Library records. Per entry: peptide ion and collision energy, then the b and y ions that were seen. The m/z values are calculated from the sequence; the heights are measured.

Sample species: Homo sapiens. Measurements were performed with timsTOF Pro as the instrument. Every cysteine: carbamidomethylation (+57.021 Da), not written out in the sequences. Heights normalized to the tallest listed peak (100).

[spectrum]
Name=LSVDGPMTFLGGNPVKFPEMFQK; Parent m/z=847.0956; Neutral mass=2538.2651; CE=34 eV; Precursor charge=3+
"Product m/z","RelativeIntensity","assignment"
"472.2402","100","b5"
"869.9529","96","y15++"
"415.2187","92","b4"
"1120.5476","84","y20++"
"422.2398","79","y3"
"920.4767","76","y16++"
"985.9970","69","y17++"
"739.8766","60","y13++"
"1063.0341","60","y19++"
"275.1714","57","y2"
"1034.5233","54","y18++"
"796.4187","53","y14++"
"1170.0818","53","y21++"
"700.3334","47","b7"
"682.3229","46","y5"
"779.3756","36","y6"
"801.3811","36","b8"
"1213.5978","31","y22++"
"1364.7031","21","y11"
"1250.6602","8","y10"
"926.4440","7","y7"

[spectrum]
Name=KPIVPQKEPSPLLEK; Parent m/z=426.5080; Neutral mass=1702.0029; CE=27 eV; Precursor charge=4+
"Product m/z","RelativeIntensity","assignment"
"339.2391","100","b3"
"663.4188","98","b6"
"276.1554","88","y2"
"389.2395","81","y3"
"502.3235","71","y4"
"460.7818","63","b8++"
"783.4611","56","y7"
"686.4083","49","y6"
"438.3075","48","b4"
"912.5037","40","y8"
"599.3763","35","y5"

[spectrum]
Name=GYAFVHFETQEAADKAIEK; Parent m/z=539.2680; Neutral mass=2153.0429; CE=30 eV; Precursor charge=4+
"Product m/z","RelativeIntensity","assignment"
"858.4336","100","y15++"
"423.2400","94","y8++"
"487.7613","88","y9++"
"352.2029","86","y6++"
"845.4727","82","y8"
"703.3985","65","y6"
"588.3715","65","y5"
"602.3144","64","y11++"
"740.3699","64","y13++"
"974.5153","58","y9"
"808.8994","50","y14++"
"276.1554","35","y2"
"389.2395","35","y3"
"1332.6642","32","y12"
"774.4356","21","y7"
"460.2766","16","y4"

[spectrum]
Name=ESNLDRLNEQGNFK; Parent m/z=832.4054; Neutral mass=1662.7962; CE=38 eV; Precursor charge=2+
"Product m/z","RelativeIntensity","assignment"
"715.3369","100","b6"
"294.1812","77","y2"
"942.4639","59","b8"
"949.4738","56","y8"
"828.4210","39","b7"
"836.3897","8","y7"

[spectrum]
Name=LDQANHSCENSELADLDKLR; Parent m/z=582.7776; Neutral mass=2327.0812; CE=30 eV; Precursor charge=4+
"Product m/z","RelativeIntensity","assignment"
"472.2822","100","y8++"
"781.8776","79","y13++"
"380.2216","66","y6++"
"536.8035","63","y9++"
"531.3250","62","y4"
"1072.5997","61","y9"
"580.3195","60","y10++"
"415.7402","59","y7++"
"830.4730","52","y7"
"943.5571","51","y8"
"416.2980","40","y3"
"644.4090","35","y5"
"428.2140","32","b4"
"759.4359","30","y6"

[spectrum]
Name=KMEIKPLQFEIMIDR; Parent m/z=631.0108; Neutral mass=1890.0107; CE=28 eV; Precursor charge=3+
"Product m/z","RelativeIntensity","assignment"
"631.3341","100","y10++"
"647.3545","65","y5"
"881.9651","43","y14++"
"695.3816","40","y11++"
"679.3810","34","b11++"
"1261.6609","31","y10"
"502.2694","29","b4"
"776.3971","27","y6"
"923.4655","27","y7"
"290.1459","27","y2"
"968.5598","23","b8"
"1051.5240","23","y8"
"534.2704","12","y4"
"840.5012","9","b7"

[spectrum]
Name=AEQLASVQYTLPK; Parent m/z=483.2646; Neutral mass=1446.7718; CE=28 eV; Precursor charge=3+
"Product m/z","RelativeIntensity","assignment"
"468.2635","100","y8++"
"621.3607","67","y5"
"458.2973","58","y4"
"600.2988","50","b6"
"244.1656","49","y2"
"357.2496","49","y3"
"329.1456","32","b3"
"749.4192","14","y6"
"848.4876","6","y7"

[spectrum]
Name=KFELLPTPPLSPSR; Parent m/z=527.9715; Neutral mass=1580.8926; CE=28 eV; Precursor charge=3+
"Product m/z","RelativeIntensity","assignment"
"753.4254","100","y7"
"829.4818","73","b7"
"377.2163","71","y7++"
"656.3726","66","y6"
"512.2973","60","b9++"
"518.2973","60","b4"
"559.3198","56","y5"
"276.1707","49","b2"
"728.4341","42","b6"
"446.2358","40","y4"
"727.4061","40","y13++"
"951.5258","29","y9"
"359.2037","27","y3"
"631.3813","20","b5"
"405.2133","19","b3"
"854.4730","17","y8"

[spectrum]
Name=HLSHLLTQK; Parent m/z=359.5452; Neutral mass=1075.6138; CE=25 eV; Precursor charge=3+
"Product m/z","RelativeIntensity","assignment"
"251.1503","100","b2"
"475.2412","91","b4"
"370.2267","79","y6++"
"238.1242","77","b4++"
"376.2191","76","y3"
"294.6663","62","b5++"
"588.3253","55","b5"
"338.1823","41","b3"
"701.4093","41","b6"

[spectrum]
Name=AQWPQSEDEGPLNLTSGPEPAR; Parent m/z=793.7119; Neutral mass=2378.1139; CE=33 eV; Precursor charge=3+
"Product m/z","RelativeIntensity","assignment"
"814.4053","100","y8"
"611.2936","75","b5"
"626.3256","75","y6"
"927.4894","74","y9"
"1090.5164","73","y20++"
"997.4767","65","y19++"
"719.3702","61","y14++"
"776.8837","59","y15++"
"386.1823","57","b3"
"1071.4377","53","b9"
"313.6665","51","y6++"
"472.2514","47","y4"
"1251.6692","46","y12"
"569.3042","41","y5"
"343.2088","37","y3"
"713.3577","37","y7"
"1128.4592","37","b10"
"407.7063","34","y8++"
"884.9210","34","y17++"
"1041.5323","34","y10"
"483.2350","32","b4"
"285.1557","29","y5++"
"1437.7333","29","y14"
"841.4050","29","y16++"
"827.3682","26","b7"
"626.3383","12","y12++"
"942.3952","12","b8"

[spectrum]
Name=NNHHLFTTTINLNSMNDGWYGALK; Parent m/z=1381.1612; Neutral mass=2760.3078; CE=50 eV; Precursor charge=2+
"Product m/z","RelativeIntensity","assignment"
"1355.6049","100","y12"
"965.4588","96","b8"
"616.2950","90","b5"
"551.3188","77","y5"
"388.2554","72","y4"
"366.1520","67","b3"
"794.4196","67","y7"
"503.2110","50","b4"
"864.4111","49","b7"
"763.3634","47","b6"